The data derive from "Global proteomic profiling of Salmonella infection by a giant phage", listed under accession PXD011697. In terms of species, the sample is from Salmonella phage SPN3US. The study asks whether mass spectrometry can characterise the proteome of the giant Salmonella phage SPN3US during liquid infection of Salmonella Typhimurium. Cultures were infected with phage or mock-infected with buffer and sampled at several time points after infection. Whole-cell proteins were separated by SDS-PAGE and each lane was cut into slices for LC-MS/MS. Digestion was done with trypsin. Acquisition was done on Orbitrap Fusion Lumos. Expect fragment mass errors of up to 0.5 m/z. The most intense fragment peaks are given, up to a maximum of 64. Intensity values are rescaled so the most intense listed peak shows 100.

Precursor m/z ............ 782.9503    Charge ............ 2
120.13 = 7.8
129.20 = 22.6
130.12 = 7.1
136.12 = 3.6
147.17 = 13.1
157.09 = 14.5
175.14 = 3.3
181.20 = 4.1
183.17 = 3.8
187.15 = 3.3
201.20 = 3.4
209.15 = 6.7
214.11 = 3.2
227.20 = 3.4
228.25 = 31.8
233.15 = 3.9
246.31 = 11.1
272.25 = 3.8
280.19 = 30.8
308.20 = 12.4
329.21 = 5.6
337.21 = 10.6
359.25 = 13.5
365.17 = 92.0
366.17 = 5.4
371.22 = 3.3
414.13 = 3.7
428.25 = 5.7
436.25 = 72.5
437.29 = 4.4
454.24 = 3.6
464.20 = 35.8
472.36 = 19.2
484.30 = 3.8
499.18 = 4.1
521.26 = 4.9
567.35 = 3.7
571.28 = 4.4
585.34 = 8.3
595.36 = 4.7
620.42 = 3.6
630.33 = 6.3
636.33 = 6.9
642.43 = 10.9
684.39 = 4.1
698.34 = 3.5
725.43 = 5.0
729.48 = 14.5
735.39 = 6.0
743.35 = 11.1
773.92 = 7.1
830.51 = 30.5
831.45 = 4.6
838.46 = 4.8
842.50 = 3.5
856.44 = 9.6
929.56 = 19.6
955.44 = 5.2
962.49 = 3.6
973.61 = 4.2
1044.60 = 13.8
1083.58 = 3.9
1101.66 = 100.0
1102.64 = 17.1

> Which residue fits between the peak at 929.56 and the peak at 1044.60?
The gap equals 115.04 and corresponds to aspartate (D), which has a residue mass of 115.03.

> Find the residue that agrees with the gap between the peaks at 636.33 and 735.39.
A gap of 99.06 fits valine (V), residue mass 99.07.

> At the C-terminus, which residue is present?
That is lysine (K).

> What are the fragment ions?
129.20 y1-18 | 147.17 y1 | 181.20 a2 | 209.15 b2 | 228.25 y2-18 | 246.31 y2 | 280.19 a3 | 308.20 b3 | 337.21 a4 | 359.25 y3 | 365.17 b4 | 366.17 b4 M+1 | 436.25 a5 | 454.24 y4-18 | 464.20 b5 | 472.36 y4 | 521.26 b6 | 567.35 y5-18 | 585.34 y5 | 636.33 b7 | 642.43 y6 | 729.48 y7 | 735.39 b8 | 773.92 precursor-18^2 | 830.51 y8 | 831.45 y8 M+1 | 929.56 y9 | 962.49 b11-18 | 1044.60 y10 | 1083.58 y11-18 | 1101.66 y11 | 1102.64 y11 M+1

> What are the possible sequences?
(-17.03)-QPVGVGDVTSGLLLVK
P(correct): 99%

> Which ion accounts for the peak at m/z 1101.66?
The ion y11 gives the peak at m/z 1101.66; it corresponds to the last 11 residues (GDVTSGLLLVK), charge 1+.

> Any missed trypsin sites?
Zero missed sites.

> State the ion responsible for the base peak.
The ion at m/z 1101.66 is y11, corresponding to the last 11 residues (GDVTSGLLLVK), charge 1+.

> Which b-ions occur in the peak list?
b2, b3, b4, b5, b6, b7 and b8.